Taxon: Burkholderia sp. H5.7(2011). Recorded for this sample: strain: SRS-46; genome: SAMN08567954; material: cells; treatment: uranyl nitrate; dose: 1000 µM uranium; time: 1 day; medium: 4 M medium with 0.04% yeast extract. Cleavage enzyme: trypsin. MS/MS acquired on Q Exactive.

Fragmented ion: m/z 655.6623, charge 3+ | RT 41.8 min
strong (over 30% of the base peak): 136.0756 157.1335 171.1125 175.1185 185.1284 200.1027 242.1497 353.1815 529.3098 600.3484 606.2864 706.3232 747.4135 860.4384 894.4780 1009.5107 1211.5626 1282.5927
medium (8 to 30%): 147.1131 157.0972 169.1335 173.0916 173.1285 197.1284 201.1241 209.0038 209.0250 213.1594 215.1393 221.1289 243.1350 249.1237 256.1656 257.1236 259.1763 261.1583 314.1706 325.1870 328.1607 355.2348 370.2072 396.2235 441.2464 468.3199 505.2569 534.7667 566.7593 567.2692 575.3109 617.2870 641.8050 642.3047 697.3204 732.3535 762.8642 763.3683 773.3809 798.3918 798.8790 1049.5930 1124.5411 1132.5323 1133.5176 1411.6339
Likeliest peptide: LGAQALEASDDFFAPKER
Certainty: near certain
Runners-up: none close
PTMs: none
Elemental formula: C87H133N23O29
Mass error: +0.6 ppm
Matched intensity: 63%
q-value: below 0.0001
Measured neutral mass: 1963.965 Da
Order not fixed by the main ion series: L1-G2, P15-E17
Fragment assignments:
529.3098: y(4)
600.3484: y(5)
747.4135: y(6)
171.1125: b(2)
175.1185: y(1)
706.3232: y(12)++
1211.5626: y(10)
353.1815: b(4)-NH3
606.2864: y(10)++
157.1335: internal AL-CO
185.1284: internal AL
200.1027: internal AQ
242.1497: b(3)
894.4780: y(7)
1282.5927: y(11)
1009.5107: y(8)
257.1236: internal GAQ
697.3204: y(12)-H2O++
314.1706: internal ALE
243.1350: internal LE
642.3047: y(11)++ iso1
641.8050: y(11)++
1124.5411: y(9)
798.3918: y(14)++
1411.6339: y(12)
215.1393: internal LE-CO
370.2072: b(4)
762.8642: y(13)++
505.2569: y(8)++
328.1607: internal GAQA
441.2464: b(5)